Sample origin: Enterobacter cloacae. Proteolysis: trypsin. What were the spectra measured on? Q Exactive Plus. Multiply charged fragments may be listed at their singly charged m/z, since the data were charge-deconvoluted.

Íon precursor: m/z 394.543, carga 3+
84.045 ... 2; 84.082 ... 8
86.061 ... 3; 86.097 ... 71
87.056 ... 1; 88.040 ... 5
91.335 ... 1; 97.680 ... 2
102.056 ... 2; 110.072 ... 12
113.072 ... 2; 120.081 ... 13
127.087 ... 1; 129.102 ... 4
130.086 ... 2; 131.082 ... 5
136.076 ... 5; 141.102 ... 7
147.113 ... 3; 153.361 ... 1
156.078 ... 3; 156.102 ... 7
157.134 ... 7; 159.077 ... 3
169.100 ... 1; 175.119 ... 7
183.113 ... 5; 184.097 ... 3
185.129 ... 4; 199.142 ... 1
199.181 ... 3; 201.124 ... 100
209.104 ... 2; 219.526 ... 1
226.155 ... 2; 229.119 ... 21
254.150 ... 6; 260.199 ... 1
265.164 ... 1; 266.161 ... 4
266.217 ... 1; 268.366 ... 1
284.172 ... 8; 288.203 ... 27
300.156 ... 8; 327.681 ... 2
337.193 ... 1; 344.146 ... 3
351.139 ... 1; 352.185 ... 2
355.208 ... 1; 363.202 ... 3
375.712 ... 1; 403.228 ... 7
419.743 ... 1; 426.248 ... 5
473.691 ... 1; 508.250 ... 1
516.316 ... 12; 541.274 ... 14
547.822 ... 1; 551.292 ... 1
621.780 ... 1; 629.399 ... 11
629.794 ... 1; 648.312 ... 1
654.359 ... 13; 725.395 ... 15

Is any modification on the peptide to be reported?
None.

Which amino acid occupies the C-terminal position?
Lysine, symbol K.

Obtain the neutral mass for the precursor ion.
Computed: 1180.607 Da. Method: (m/z − 1.00728) × 3.

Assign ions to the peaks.
84.082 [immonium K-NH3]; 86.097 [immonium L/I]; 88.040 [a1]; 110.072 [immonium H]; 129.102 [y1-H2O]; 130.086 [y1-NH3]; 147.113 [y1]; 157.134 [int LA-CO]; 185.129 [int LA]; 201.124 [a2]; 209.104 [int AH]; 229.119 [b2]; 266.161 [y2-H2O]; 284.172 [y2]; 300.156 [int DLA]; 327.681 [y6²⁺]; 344.146 [b3]; 355.208 [y3]; 363.202 [y7²⁺]; 419.743 [y8²⁺]; 426.248 [y4]; 541.274 [y5]; 654.359 [y6]; 725.395 [y7]

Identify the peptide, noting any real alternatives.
{"DIDLALDAAHK": "99%"}

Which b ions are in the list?
b2 and b3.